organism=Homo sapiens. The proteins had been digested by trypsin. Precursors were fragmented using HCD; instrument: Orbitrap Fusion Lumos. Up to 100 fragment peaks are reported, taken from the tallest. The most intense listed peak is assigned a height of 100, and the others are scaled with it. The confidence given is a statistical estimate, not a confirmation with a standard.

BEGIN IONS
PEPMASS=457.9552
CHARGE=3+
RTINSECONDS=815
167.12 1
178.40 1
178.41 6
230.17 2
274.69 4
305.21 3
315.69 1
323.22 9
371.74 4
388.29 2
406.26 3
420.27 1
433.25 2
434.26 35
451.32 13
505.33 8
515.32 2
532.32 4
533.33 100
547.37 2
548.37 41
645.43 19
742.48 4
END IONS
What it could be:
1) (+304.21)-EVPPPPK(+304.21) - very high, 99%
Modified residues: a TMTpro tag on the N-terminus and a TMTpro tag on K7; Molecular formula: C52[13C]14H108N10[15N]4O16; Calculated mass: 1370.8419 Da; Matched intensity: 92%; Bond coverage: 6 of 6; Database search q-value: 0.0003; Order not shown by the fragments: none
Explained peaks:
m/z 451.32: y1 +K(+304.21)
m/z 548.37: y2 +P
m/z 274.69: y2^2
m/z 645.43: y3 +P
m/z 323.22: y3^2
m/z 742.48: y4 +P
m/z 371.74: y4^2
m/z 420.27: y5^2 +P
m/z 434.26: b1 +(+304.21)-E
m/z 533.33: b2 +V
m/z 515.32: b2-H2O
m/z 406.26: a1
m/z 505.33: a2
m/z 305.21: tag ion